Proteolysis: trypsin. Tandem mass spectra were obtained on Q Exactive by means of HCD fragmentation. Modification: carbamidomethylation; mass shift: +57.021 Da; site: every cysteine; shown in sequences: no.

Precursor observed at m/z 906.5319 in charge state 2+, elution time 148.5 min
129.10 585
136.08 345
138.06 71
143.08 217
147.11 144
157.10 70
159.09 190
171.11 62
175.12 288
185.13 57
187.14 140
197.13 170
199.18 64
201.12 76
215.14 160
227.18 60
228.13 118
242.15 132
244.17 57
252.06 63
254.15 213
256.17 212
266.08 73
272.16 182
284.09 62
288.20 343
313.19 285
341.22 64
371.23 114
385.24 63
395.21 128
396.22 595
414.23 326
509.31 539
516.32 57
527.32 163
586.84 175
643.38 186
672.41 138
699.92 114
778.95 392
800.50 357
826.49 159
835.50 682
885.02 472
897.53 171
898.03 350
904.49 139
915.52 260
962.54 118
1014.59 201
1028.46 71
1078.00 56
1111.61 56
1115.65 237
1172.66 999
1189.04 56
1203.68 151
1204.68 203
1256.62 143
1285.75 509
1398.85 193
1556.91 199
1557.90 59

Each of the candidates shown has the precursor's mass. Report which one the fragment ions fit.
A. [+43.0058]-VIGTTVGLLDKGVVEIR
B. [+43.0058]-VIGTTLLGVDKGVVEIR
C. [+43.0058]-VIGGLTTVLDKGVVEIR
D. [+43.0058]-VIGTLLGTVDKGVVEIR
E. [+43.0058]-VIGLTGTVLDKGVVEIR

[+43.0058]-VIGTLLGTVDKGVVEIR, candidate D.

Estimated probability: 90%
Fragment ions:
129.10: int. GV-CO
143.08: b1
157.10: int. GV
171.11: int. IG
175.12: y1
187.14: int. TL-CO
197.13: int. TL-H2O
199.18: int. LL-CO
201.12: int. TV
215.14: int. TL
227.18: int. LL
254.15: int. IGT-H2O
256.17: b2
272.16: int. IGT
288.20: y2
313.19: b3
371.23: int. LGTV
385.24: int. IGTL
396.22: b4-H2O
414.23: b4
509.31: b5-H2O
516.32: y4
527.32: b5
586.84: y11^2+
643.38: y12^2+
672.41: y6
699.92: y13^2+
778.95: y15^2+
800.50: y7
826.49: y16-H2O^2+
835.50: y16^2+
897.53: b9
898.03: precursor-NH3^2+
915.52: y8
1014.59: y9
1115.65: y10
1172.66: y11
1285.75: y12
1398.85: y13
1556.91: y15